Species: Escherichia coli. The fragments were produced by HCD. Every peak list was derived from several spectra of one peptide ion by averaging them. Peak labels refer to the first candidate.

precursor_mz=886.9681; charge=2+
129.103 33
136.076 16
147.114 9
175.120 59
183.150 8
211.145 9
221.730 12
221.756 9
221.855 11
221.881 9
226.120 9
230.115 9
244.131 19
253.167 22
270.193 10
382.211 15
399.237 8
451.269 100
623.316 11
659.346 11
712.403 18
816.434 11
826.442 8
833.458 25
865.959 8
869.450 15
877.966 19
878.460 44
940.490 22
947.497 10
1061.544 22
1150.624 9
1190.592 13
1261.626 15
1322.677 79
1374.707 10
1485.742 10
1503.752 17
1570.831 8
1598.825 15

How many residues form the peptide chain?
Residues: 15.

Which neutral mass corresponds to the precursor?
In daltons, 1771.922, from (m/z − 1.00728) × 2.

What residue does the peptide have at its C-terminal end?
Arginine [R].

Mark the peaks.
  136.076 imm(Y)
  175.120 y1
  183.150 int(PL-CO)
  211.145 int(PL)
  253.167 b2-NH3
  270.193 b2
  382.211 b3-NH3
  399.237 b3
  451.269 y3
  623.316 y5
  659.346 int(PLGDYL)
  712.403 b6
  816.434 y7-NH3
  826.442 b7
  833.458 y7
  877.966 p-H2O++
  878.460 p-NH3++
  940.490 b8
  947.497 y8
  1061.544 y9
  1150.624 b10
  1190.592 y10
  1261.626 y11
  1322.677 b12
  1374.707 y12
  1485.742 b13
  1503.752 y13
  1570.831 a14
  1598.825 b14

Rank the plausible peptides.
LRELAENNPLGDYLR (0.99)

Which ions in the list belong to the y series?
y1, y3, y5, y7, y8, y9, y10, y11, y12 and y13.

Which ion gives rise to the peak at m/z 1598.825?
m/z 1598.825, ion b14, the first 14 residues (LRELAENNPLGDYL), charge 1+.

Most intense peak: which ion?
mz=451.269; ion=y3; description=the last 3 residues (YLR), charge 1+

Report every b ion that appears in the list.
b2, b3, b6, b7, b8, b10, b12, b13 and b14.